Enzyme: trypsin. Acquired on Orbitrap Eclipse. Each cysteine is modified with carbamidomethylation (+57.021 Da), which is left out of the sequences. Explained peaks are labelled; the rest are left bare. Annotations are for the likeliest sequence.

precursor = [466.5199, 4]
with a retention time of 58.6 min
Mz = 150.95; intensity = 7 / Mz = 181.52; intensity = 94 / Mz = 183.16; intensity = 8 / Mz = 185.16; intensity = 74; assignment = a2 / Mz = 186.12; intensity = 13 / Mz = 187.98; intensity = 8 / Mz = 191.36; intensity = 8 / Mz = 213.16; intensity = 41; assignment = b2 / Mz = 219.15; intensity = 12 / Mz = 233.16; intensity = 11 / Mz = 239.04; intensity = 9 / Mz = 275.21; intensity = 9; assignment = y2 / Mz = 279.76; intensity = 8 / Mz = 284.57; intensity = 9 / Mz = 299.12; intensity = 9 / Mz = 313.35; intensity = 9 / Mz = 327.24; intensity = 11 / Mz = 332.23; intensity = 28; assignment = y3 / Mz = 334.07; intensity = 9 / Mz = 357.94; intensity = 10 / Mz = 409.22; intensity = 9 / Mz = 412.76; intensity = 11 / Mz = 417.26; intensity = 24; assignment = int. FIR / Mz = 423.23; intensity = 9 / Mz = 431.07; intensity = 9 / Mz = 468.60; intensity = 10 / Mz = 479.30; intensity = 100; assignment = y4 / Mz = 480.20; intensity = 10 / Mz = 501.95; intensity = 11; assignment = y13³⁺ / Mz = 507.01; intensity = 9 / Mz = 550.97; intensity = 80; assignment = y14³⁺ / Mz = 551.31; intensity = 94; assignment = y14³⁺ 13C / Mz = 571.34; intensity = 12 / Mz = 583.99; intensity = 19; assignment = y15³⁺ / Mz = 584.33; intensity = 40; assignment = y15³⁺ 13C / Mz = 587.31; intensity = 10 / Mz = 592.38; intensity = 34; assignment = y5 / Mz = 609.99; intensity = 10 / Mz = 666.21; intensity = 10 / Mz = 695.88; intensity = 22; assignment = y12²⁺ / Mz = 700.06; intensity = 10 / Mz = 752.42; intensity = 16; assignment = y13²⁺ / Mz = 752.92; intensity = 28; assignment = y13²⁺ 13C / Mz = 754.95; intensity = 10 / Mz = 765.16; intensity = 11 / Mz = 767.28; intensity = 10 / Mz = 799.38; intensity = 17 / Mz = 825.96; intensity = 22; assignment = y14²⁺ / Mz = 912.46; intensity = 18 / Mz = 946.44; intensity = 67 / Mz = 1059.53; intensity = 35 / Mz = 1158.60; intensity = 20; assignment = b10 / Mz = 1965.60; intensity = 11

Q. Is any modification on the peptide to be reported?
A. No modification to report.

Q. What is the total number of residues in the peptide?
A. Length: 16 residues.

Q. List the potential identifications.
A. IVFIRPGMEDLIFGKK (prob. 99%)

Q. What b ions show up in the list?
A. b2 and b10.

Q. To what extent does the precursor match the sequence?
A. A theoretical m/z of 466.5195 puts the error at +0.9 ppm.